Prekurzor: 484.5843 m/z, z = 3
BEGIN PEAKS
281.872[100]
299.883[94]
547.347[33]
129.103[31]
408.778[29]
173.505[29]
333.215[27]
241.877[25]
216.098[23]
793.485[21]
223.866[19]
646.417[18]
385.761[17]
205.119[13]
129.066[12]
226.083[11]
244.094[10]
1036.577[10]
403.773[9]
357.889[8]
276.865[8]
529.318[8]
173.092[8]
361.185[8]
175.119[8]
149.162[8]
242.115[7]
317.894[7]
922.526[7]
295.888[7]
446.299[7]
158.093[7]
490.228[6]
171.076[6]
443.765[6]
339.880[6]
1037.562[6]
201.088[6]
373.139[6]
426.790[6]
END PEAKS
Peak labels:
y_1 +K[+58.0055] 205.119
y_2 +K 333.215
y_3 +I 446.299
y_4 +T 547.347
y_5 +V 646.417
y_6 +F 793.485
y_7 +E 922.526
y_8 +N 1036.577
b_2 +TN 216.098
internal-ENE 373.139
internal-NEFV 490.228
Top candidate: TNAENEFVTIKK[+58.0055]
Conf.: low
Alternative assignments: TNAENEFVTIK[+58.0055]K [very low]
Too few site-determining ions to place the modification firmly.
Measured neutral mass: 1450.731 Da

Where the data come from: Species sampled: Mytilus edulis. Digest: trypsin. Data were collected on Orbitrap Fusion.